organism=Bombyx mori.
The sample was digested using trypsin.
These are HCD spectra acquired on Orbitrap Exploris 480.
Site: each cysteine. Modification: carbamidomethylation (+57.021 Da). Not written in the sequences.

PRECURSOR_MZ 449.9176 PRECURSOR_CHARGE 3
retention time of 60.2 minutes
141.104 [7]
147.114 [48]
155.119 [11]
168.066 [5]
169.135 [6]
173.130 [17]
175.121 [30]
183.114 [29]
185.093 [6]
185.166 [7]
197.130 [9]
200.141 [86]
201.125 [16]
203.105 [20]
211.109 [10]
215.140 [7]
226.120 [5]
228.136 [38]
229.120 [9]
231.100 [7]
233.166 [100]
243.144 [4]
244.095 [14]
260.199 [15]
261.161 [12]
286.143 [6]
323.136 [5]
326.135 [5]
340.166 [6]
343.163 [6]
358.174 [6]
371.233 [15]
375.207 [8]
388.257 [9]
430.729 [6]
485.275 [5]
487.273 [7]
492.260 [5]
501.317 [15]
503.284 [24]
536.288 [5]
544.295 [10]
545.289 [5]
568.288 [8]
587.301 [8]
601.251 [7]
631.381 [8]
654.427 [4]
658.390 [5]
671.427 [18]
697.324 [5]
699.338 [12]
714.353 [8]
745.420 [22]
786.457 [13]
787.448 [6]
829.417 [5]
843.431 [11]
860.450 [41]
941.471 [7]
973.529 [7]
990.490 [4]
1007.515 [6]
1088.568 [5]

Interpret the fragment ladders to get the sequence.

The precursor is at m/z 449.9176, its charge is 3+, and its neutral mass is 1346.731 Da.

Beginning at water plus a proton (19.018), read the y ions from the C-terminus:
y1 147.114: +128.096 = K
y2 260.199: +113.085 = L/I
y3 388.257: +128.058 = Q
y4 503.284: +115.027 = D
y5 631.381: +128.097 = K
y6 745.420: +114.039 = N
y7 860.450: +115.030 = D
y8 973.529: +113.079 = L/I
Subtracting the last y ion from MH+: 374.21 = an unassigned stretch

b ions read from the N-terminal end; the starting point is a proton (1.007):
b2 261.161: +260.154 = possibly F + L/I
b3 375.207: +114.046 = N

The steps fix [260.154]NLDNKDQLK, where a mass stands for residues that they leave open. Leu and Ile weigh the same, so both are written L.

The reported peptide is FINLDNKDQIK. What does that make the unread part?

260.154 Da is FI, whose residues add up to 260.152.
Its calculated mass is 1346.719 Da, and the precursor gives 1346.731.

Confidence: high
Annotation: y1 at 147.114; int. IN-CO at 200.141; int. LD-CO at 201.125; int. IN at 228.136; int. LD at 229.120; a2 at 233.166; y4-H2O^2+ at 243.144; int. DQ at 244.095; y2 at 260.199; b2 at 261.161; int. NLD at 343.163; b3-NH3 at 358.174; y3-NH3 at 371.233; b3 at 375.207; y3 at 388.257; y7^2+ at 430.729; y4-H2O at 485.275; y8^2+ at 487.273; y4 at 503.284; y9^2+ at 544.295; y5 at 631.381; y6 at 745.420; y7-NH3 at 843.431; y7 at 860.450; y8 at 973.529